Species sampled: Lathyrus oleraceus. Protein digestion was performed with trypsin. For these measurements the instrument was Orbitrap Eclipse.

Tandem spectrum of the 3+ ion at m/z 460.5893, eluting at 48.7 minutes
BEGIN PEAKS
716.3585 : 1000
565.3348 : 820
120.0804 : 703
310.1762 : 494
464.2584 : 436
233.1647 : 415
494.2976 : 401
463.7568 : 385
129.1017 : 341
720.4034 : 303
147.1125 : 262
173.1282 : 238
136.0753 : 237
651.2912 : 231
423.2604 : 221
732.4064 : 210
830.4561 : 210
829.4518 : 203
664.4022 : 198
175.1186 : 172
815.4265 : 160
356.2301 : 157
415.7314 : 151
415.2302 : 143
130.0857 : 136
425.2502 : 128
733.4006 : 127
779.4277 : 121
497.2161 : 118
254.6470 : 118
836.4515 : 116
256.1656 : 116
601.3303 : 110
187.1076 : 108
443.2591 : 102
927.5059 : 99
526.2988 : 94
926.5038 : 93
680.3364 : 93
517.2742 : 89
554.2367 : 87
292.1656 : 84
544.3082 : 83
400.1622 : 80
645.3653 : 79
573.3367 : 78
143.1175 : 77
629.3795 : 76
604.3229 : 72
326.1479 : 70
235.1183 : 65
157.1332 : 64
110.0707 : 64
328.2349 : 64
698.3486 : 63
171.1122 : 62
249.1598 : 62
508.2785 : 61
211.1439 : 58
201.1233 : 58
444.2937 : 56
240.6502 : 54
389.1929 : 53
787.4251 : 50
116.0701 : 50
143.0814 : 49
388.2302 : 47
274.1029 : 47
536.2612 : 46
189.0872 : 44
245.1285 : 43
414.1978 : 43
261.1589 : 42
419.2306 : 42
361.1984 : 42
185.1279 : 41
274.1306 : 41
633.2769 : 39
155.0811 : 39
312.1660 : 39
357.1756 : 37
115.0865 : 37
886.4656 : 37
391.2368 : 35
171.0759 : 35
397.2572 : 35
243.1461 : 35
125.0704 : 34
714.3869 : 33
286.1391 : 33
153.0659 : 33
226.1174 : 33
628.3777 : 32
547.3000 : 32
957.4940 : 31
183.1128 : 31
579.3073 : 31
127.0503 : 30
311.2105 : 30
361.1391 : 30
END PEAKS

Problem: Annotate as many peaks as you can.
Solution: y1 +K = 147.1125, y2 +Y = 310.1762, y3 +L = 423.2604, y4 +A = 494.2976, y5 +A = 565.3348, y6 +V = 664.4022, y7 +D = 779.4277, y8 +G = 836.4515, b3 +KGG = 243.1461, b4 +L = 356.2301, b5 +S = 443.2591, b6 +T = 544.3082, b7 +G = 601.3303, b8 +D = 716.3585, b9 +V = 815.4265, b10 +A = 886.4656, b11 +A = 957.4940, y1-H2O = 129.1017, y1-NH3 = 130.0857, b3-NH3 = 226.1174, b5-H2O = 425.2502, b6-H2O = 526.2988, b7-H2O(2+) = 292.1656, b8-H2O = 698.3486, a4 = 328.2349, a7 = 573.3367, internal AAL = 256.1656, internal TGD = 274.1029, internal DVA = 286.1391, internal DVAA = 357.1756, internal AALY = 419.2306, immonium Y = 136.0753

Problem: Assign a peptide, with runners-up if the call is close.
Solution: KGGLSTGDVAALYK (confident)

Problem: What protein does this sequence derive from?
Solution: Voltage-dependent anion-selective channel protein 2 (KIW84_025012, A0A9D4YH14, Pisum sativum), residues 80 to 93.

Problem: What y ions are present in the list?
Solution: y1, y2, y3, y4, y5, y6, y7 and y8.

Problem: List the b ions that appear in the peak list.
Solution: b3, b4, b5, b6, b7, b8, b9, b10 and b11.